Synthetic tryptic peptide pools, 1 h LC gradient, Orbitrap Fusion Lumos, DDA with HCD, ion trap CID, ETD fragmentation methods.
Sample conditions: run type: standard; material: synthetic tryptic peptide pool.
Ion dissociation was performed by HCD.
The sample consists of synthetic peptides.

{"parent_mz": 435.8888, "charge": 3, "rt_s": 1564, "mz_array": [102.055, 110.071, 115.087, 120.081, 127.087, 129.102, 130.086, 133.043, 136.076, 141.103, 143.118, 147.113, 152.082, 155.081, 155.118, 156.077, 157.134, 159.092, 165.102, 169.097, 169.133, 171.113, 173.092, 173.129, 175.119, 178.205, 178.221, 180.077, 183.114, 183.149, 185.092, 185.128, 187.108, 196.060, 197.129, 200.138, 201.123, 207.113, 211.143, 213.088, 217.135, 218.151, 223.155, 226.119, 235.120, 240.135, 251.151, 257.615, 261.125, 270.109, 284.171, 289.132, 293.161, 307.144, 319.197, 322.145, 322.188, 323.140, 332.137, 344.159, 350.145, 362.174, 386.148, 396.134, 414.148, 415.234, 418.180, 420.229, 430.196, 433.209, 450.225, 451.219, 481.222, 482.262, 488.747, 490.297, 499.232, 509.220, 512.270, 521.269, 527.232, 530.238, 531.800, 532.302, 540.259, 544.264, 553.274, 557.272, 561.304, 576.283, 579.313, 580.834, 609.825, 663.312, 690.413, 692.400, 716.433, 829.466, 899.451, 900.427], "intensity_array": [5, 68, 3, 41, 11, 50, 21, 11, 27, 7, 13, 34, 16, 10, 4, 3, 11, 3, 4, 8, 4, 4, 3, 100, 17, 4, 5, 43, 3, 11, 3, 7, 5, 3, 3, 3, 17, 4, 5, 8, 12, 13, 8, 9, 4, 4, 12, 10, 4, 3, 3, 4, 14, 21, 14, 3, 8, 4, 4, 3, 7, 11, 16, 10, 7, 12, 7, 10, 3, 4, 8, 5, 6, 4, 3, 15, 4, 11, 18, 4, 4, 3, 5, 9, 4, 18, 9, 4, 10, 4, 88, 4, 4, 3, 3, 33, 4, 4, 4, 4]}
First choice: SIEM[+15.9949]HLPYTAK
Conf.: secure
Precursor error: +0.8 ppm; Bonds covered: 10 of 10; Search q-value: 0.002; Observed mass: 1304.645 Da; Peptide ends: one end was not made by the enzyme; Order not fixed by the main ion series: none
Peak assignments: 102.055 [imm E], 110.071 [imm H], 129.102 [y1-H2O], 130.086 [y1-NH3], 136.076 [imm Y], 147.113 [y1], 155.081 [int TA-H2O], 173.092 [int TA], 173.129 [a2], 183.114 [b2-H2O], 183.149 [int LP-CO], 200.138 [y2-H2O], 201.123 [b2], 211.143 [int LP], 218.151 [y2], 223.155 [int HL-CO], 251.151 [int HL], 261.125 [int PY], 319.197 [y3], 344.159 [int PYT-H2O], 362.174 [int PYT], 396.134 [int EM[+15.9949]H-H2O], 414.148 [int EM[+15.9949]H], 415.234 [y7^2], 433.209 [int PYTA], 482.262 [y4], 488.747 [y8^2], 521.269 [y9-CH4SO^2], 527.232 [int IEM[+15.9949]H], 544.264 [y9-H2O^2], 553.274 [y9^2], 561.304 [y5-H2O], 579.313 [y5], 609.825 [y10^2], 692.400 [y6], 829.466 [y7]